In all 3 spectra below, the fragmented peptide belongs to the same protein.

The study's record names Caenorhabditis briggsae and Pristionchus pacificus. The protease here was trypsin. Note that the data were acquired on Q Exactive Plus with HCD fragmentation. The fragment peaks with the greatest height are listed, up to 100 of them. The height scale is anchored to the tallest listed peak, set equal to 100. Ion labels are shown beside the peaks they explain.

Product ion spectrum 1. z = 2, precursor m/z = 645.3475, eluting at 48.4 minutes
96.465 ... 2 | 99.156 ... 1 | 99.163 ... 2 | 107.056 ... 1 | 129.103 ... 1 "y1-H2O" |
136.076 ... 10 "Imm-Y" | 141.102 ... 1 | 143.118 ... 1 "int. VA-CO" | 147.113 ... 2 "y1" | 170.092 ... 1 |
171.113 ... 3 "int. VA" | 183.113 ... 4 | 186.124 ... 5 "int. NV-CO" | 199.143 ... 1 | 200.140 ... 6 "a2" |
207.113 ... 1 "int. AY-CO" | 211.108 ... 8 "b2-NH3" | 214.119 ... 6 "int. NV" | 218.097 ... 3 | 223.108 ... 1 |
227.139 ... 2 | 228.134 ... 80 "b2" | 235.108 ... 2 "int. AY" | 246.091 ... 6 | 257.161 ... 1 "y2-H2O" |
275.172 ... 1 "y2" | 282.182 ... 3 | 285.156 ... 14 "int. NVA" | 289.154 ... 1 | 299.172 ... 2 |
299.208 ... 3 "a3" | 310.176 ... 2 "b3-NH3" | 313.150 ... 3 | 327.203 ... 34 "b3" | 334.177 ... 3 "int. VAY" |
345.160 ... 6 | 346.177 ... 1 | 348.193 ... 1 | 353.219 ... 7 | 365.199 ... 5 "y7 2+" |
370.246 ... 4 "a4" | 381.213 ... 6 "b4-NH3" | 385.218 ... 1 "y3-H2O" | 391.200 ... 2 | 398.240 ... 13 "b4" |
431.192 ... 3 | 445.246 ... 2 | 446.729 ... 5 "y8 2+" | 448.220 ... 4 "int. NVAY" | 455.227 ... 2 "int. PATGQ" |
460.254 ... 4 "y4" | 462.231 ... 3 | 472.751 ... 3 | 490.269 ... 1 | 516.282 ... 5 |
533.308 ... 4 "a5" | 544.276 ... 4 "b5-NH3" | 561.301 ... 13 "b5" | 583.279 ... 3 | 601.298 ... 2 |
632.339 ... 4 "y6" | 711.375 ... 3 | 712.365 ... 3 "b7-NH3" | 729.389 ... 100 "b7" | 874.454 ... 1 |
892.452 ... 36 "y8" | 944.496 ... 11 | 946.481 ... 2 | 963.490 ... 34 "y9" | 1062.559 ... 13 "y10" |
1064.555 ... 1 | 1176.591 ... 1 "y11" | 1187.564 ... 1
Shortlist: {"LNVAYPATGQQK": 0.99}

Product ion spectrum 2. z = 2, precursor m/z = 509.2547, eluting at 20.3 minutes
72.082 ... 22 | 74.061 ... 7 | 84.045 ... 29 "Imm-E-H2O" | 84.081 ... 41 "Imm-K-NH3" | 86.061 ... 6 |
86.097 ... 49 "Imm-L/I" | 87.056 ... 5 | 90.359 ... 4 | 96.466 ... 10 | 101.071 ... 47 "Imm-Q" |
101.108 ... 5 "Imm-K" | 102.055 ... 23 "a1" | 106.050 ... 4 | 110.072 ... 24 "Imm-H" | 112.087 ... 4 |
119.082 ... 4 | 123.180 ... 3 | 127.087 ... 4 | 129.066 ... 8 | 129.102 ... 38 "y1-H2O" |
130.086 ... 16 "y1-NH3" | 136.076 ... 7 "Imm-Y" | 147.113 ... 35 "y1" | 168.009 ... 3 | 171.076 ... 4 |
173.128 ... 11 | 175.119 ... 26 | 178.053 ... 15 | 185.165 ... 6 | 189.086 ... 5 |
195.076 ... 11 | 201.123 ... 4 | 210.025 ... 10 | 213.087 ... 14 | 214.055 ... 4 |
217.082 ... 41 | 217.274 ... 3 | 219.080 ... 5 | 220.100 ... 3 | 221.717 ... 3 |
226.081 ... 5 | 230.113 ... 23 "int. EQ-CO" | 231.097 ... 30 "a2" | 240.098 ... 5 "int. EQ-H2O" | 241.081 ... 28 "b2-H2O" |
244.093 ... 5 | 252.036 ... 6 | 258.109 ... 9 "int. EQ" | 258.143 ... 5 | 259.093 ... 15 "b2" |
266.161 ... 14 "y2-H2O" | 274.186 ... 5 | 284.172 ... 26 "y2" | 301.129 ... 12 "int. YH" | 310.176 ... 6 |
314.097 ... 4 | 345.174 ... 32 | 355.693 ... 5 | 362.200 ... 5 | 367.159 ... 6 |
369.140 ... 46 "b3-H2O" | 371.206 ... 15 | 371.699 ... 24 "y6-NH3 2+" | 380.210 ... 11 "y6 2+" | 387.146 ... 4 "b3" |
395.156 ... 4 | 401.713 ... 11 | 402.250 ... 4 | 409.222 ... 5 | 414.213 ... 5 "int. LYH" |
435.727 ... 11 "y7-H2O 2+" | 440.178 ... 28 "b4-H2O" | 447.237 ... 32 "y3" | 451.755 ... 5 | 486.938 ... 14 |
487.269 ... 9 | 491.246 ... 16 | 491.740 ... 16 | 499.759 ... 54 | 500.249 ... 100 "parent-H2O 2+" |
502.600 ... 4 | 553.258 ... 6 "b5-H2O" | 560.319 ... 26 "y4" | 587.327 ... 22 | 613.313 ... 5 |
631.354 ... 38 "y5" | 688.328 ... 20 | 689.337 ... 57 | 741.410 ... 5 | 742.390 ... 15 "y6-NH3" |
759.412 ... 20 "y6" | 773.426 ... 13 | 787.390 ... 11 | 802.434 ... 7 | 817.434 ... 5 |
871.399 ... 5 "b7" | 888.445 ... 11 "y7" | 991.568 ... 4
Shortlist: {"EEQALYHK": 0.99}

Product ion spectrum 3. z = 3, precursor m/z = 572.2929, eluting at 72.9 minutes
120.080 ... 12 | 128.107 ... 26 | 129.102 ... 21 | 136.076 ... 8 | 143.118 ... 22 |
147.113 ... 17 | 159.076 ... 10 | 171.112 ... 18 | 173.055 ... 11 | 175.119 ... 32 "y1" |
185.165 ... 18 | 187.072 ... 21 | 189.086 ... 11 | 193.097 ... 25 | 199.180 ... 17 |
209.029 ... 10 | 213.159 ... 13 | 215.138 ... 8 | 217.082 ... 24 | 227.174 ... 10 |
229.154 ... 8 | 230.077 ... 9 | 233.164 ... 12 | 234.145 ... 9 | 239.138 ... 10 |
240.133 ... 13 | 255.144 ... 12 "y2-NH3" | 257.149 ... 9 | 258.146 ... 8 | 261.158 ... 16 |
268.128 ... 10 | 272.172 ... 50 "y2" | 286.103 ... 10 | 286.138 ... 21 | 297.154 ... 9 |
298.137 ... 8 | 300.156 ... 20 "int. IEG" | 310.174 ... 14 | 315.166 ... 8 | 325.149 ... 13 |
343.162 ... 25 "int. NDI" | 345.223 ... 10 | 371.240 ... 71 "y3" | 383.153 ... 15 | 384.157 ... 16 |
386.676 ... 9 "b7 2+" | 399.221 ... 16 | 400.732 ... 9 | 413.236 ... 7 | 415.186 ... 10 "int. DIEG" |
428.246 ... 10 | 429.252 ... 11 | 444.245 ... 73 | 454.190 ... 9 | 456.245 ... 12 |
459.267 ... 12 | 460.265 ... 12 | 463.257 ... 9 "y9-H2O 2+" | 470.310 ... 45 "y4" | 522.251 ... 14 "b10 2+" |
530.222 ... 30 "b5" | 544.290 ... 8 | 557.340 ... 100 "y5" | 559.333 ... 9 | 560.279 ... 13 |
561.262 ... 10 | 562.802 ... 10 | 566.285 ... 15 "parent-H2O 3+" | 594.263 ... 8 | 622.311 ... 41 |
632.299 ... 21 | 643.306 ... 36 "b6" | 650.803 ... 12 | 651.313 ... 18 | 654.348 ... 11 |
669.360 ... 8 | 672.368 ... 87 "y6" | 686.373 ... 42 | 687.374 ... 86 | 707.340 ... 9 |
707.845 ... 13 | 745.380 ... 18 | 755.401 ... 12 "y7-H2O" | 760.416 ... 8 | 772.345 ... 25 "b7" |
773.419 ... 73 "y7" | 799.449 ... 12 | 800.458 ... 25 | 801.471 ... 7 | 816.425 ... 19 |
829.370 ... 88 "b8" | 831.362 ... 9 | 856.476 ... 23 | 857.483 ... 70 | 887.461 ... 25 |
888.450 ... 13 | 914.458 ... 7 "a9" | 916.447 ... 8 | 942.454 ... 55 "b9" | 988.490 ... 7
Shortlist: {"KGDNDIEGLTDSVVPR": 0.99}

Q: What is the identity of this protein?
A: Small ribosomal subunit protein eS6 (WBGene00278351, A0A2A6CD43, Pristionchus pacificus).

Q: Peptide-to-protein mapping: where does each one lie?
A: LNVAYPATGQQK (3-14), KGDNDIEGLTDSVVPR (116-131), EEQALYHK (206-213).

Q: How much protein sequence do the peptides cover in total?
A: Residue count: 36 covered of 892 total (4%).